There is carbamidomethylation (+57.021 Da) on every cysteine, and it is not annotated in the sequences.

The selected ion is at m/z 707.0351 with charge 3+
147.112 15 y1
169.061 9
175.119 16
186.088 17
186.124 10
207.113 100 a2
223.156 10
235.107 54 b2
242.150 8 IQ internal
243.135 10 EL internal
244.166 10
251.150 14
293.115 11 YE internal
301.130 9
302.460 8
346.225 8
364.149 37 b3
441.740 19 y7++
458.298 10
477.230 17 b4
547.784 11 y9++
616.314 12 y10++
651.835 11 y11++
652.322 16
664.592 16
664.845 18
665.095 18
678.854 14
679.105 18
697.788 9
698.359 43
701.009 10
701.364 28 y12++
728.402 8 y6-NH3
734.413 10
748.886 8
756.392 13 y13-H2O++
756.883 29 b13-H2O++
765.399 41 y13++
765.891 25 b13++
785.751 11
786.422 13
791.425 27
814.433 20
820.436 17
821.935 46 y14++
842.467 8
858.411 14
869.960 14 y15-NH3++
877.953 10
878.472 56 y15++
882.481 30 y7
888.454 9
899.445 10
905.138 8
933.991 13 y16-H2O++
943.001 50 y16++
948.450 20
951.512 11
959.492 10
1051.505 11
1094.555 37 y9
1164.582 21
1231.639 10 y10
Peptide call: AYELIQVAHPDHREALEK
Conf.: very strong
Mods: none; Theoretical neutral mass: 2118.0858 Da; Error: -1.1 ppm; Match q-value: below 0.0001; Protein match: Acetyl-CoA hydrolase (A0A7M7QU47); Protein's organism: Nasonia vitripennis; Order not shown by the fragments: A1-Y2, P10-D11, H12-R13, E14-E17

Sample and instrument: The origin of the sample is Nasonia vitripennis. Proteins were cut into peptides with trypsin. Acquisition was done on Q Exactive HF.